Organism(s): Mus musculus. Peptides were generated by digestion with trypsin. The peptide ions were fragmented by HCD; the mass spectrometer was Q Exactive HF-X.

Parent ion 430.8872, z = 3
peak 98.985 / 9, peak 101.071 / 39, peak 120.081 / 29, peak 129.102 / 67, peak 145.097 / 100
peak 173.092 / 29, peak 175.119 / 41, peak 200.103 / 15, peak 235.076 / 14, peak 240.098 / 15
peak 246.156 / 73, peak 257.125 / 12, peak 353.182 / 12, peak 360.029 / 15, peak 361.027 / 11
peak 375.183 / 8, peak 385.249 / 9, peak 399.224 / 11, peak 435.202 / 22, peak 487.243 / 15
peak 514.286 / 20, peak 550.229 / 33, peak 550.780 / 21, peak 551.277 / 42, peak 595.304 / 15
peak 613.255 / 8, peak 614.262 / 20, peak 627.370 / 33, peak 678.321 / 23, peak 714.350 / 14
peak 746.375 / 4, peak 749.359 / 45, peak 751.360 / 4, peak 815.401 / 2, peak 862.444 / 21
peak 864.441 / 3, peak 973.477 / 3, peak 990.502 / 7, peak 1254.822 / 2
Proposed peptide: TAQQIAKDMER
How sure: 99%
Theoretical neutral mass: 1289.6398 Da | Backbone bonds with an ion: 9 of 10 | Precursor neutral mass: 1289.640 Da | Residues whose order the peaks leave open: M9-E10
Marked peaks: 145.097 a2, 749.359 y6, 551.277 y9-17^2, 175.119 y1, 101.071 imm(Q), 550.229 y4, 173.092 b2, 678.321 y5, 435.202 y3, 862.444 y7, 550.780 y9-18^2, 200.103 internal-AQ, 595.304 y10^2, 487.243 y8-17^2, 257.125 internal-QQ, 375.183 y6^2, 990.502 y8, 973.477 y8-17